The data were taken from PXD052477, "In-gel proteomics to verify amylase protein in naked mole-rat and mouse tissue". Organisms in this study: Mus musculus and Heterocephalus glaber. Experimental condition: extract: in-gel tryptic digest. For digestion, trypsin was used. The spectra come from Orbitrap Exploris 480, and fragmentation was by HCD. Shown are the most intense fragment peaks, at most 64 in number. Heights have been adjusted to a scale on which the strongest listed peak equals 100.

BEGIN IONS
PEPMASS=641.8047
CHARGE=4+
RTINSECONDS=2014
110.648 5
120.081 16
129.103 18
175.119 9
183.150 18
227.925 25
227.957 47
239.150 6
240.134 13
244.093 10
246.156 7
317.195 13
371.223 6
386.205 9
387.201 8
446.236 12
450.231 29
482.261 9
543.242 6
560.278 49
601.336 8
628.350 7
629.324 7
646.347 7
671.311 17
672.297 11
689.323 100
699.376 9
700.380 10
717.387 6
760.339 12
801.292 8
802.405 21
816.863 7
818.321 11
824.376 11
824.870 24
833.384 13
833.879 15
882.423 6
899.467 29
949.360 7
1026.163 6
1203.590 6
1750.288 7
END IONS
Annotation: 175.119 (y1), 246.156 (y2), 317.195 (y3), 446.236 (y4), 560.278 (y5), 689.323 (y6), 802.405 (y7), 899.467 (y8), 450.231 (y8^2), 386.205 (b3), 646.347 (b5), 717.387 (b6), 833.384 (b14^2), 671.311 (y6-H2O), 672.297 (y6-NH3), 882.423 (y8-NH3), 239.150 (b2-H2O), 240.134 (b2-NH3), 482.261 (b4-NH3), 628.350 (b5-H2O), 629.324 (b5-NH3), 699.376 (b6-H2O), 760.339 (b13-NH3^2), 824.376 (b14-H2O^2), 824.870 (b14-NH3^2), 244.093 (int. EN), 120.081 (imm. F), 833.879 (b14^2 isotope)
Peptide: QKEIFAMDDKSENEPIENEAAR
Confidence: 0.99
Molecular formula: C107H170N30O41S; Precursor error: +1.4 ppm; Intensity explained: 70%; Residues the ladder does not order: Q1-E3, I4-F5, M7-E14